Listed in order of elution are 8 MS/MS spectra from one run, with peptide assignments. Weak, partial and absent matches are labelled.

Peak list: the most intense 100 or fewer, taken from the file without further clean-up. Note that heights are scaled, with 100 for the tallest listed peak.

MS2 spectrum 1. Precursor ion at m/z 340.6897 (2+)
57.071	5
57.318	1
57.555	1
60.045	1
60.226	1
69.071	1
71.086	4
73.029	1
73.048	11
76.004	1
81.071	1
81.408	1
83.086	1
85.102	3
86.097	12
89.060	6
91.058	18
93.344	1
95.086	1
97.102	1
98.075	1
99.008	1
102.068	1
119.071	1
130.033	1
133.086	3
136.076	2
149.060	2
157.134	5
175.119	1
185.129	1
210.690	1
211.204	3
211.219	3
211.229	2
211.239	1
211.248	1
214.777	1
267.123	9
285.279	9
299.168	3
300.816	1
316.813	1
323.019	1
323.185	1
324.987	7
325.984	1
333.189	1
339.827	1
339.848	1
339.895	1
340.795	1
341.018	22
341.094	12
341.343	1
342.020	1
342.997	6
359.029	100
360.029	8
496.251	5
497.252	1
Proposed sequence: no confident match

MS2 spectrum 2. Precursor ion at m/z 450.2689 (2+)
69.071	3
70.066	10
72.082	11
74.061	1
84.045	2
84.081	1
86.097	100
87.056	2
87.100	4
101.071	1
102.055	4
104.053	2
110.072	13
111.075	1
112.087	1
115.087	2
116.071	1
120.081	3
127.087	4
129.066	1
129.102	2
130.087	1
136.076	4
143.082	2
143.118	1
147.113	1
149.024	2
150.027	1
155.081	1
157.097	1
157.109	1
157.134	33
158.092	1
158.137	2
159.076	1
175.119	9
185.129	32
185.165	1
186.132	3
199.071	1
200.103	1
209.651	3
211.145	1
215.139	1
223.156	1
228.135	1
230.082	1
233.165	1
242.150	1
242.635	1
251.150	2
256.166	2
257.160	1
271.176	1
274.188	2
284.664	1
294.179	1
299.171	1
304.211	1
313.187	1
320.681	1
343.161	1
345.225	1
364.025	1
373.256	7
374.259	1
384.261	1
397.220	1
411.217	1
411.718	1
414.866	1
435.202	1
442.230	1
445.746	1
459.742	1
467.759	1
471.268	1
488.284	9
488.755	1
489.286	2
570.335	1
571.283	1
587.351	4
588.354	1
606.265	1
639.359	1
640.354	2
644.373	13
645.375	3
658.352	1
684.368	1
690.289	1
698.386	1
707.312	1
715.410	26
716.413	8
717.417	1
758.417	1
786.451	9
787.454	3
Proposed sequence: LAGAEALVR 0.65 / LAAGEALVR 0.10
The order of two neighbouring residues is in doubt.
Peak identities (best match): imm(V) (72.082), imm(E-H2O) (84.045), imm(L/I) (86.097), imm(L/I) 13C (87.100), int AG-CO (101.071), imm(E) (102.055), imm(R-NH3) (112.087), int AG (129.066), y1-H2O (157.109), a2 (157.134), y1-NH3 (158.092), a2 13C (158.137), y1 (175.119), b2 (185.129), b2 13C (186.132), int AGA (200.103), b3 (242.150), y2-NH3 (257.160), y2 (274.188), y5(2+) (294.179), b4 (313.187), b5 (442.230), y5 (587.351), y5 13C (588.354), y7-NH3 (698.386), y7 (715.410), y7 13C (716.413), y7 13C2 (717.417), y8 (786.451), y8 13C (787.454)

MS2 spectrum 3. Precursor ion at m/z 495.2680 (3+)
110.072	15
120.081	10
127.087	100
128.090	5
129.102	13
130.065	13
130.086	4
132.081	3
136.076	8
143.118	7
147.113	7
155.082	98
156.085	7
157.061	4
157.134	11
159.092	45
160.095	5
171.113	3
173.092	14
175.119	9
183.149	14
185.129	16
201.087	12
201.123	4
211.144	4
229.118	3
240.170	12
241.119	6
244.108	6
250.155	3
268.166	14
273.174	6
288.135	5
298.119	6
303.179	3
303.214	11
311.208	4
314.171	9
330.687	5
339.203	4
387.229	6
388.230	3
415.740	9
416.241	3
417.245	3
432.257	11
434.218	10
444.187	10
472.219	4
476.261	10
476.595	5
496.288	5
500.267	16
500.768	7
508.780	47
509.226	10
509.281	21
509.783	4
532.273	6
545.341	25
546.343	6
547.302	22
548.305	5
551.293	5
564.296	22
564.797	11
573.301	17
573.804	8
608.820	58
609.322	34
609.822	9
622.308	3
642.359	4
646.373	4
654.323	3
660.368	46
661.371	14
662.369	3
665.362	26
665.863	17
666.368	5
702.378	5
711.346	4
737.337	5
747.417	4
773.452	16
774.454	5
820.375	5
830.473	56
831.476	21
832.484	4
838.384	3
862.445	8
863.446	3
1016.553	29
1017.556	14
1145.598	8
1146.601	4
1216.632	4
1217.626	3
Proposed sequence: unknown

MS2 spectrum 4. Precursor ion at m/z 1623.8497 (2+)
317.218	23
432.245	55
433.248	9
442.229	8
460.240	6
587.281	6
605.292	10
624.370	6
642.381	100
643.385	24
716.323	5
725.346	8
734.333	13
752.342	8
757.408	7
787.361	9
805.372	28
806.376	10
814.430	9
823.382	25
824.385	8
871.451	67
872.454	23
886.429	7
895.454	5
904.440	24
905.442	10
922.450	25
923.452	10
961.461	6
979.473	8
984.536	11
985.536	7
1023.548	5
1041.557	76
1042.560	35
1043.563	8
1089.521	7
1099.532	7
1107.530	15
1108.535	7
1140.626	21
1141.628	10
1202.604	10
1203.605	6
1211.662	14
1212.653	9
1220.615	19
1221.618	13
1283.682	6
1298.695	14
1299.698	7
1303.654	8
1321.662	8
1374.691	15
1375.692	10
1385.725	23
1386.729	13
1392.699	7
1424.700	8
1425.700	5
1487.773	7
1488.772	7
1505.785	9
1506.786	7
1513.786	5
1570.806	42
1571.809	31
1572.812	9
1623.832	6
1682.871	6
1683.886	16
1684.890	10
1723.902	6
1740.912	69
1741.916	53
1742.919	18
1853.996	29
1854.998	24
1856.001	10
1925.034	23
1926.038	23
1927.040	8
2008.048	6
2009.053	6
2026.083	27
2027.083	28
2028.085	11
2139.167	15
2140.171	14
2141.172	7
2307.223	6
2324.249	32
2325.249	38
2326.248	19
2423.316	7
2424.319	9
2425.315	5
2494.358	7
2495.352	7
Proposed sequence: no confident match

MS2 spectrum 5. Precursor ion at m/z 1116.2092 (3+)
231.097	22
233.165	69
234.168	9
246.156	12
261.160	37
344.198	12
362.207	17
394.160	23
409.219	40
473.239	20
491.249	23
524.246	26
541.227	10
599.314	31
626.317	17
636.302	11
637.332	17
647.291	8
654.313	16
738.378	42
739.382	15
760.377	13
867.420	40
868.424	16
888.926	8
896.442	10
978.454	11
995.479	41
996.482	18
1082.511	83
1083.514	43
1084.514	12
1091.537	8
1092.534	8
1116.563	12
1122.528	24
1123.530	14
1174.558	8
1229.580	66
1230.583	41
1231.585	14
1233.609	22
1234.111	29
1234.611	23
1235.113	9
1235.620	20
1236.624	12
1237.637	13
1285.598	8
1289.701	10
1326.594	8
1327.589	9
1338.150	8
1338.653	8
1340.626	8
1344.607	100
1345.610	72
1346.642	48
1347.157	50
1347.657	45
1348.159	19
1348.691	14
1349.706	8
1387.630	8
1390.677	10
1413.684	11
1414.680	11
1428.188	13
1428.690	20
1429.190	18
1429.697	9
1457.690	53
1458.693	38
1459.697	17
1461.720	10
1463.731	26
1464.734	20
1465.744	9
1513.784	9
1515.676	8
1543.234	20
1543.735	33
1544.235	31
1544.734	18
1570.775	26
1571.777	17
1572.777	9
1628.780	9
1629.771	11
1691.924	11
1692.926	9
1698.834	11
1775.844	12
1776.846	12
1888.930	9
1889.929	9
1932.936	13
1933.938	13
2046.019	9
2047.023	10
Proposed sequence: unidentified

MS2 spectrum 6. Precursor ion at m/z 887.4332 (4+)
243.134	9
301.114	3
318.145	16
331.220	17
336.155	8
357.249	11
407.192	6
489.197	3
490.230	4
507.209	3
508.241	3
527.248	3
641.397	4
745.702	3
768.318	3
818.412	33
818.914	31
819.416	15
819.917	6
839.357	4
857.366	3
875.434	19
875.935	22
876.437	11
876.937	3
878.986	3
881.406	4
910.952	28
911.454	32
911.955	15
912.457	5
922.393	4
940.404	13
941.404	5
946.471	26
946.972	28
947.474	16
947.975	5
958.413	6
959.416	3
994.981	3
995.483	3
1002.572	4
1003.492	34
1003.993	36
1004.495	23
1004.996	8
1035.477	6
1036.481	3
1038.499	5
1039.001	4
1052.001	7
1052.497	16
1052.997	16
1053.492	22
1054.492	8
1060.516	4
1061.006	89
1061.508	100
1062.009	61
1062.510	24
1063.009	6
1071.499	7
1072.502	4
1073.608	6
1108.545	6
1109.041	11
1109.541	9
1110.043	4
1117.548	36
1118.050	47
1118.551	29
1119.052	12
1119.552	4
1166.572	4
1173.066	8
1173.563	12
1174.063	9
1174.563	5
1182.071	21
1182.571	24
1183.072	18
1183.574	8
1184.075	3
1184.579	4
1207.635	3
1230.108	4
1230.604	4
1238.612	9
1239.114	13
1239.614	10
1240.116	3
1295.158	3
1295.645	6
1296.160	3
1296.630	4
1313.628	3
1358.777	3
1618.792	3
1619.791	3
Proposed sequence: unknown

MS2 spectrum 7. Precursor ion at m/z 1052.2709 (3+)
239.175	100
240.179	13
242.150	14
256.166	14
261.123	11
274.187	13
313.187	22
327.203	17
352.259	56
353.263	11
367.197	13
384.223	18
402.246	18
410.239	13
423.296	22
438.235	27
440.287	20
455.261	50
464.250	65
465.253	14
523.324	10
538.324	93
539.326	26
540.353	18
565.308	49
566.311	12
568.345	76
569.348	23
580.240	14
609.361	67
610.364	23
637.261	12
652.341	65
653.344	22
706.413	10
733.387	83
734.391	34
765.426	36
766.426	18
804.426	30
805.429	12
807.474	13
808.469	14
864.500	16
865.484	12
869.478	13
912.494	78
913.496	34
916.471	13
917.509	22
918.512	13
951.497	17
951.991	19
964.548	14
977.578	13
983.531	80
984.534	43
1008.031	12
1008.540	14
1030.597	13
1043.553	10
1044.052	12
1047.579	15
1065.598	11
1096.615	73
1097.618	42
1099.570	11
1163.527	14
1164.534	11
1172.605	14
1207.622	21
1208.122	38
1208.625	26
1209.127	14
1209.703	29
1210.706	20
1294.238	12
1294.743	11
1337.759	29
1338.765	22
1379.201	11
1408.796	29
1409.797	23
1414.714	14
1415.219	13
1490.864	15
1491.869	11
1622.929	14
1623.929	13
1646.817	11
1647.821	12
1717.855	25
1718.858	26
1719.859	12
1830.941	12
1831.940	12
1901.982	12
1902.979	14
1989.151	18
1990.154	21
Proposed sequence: no reliable match

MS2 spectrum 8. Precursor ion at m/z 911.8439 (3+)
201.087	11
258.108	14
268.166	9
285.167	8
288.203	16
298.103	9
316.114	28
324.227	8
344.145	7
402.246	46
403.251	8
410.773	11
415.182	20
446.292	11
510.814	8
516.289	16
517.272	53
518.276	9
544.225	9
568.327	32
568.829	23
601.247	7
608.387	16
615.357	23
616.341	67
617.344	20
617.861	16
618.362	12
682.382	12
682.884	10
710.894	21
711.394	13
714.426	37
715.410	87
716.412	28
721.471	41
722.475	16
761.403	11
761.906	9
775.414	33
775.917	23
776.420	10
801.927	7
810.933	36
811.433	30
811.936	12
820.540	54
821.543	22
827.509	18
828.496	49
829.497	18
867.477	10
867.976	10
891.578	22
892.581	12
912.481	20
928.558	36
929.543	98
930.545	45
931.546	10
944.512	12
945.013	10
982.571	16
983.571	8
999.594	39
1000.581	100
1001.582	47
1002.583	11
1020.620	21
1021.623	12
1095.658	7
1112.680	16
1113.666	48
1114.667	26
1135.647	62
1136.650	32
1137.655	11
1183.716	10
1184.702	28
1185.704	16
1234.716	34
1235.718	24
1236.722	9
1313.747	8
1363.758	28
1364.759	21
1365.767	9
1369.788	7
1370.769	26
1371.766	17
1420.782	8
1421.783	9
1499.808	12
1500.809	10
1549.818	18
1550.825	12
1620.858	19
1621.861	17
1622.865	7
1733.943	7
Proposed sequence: unknown

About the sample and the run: Sample source (organism): Cupriavidus necator H16. The study asks how the chemolithoautotroph Cupriavidus necator H16 allocates its proteome across growth conditions. Cells were grown in chemostats limited by fructose, formate, succinate or ammonium, with the dilution (growth) rate raised stepwise from 0.05 to 0.25 per hour. Steady-state proteomes were quantified label-free and used to constrain a resource balance analysis model. The sample: strain: H16 (DSM 428); genome: GCA_000009285.2; material: whole cells; setting: chemostat steady state; medium: minimal medium, ammonium limitation (fructose carbon source); dilution rate: 0.20 per hour. Digestion protease: trypsin. Instrument: Q Exactive HF; fragmentation: HCD.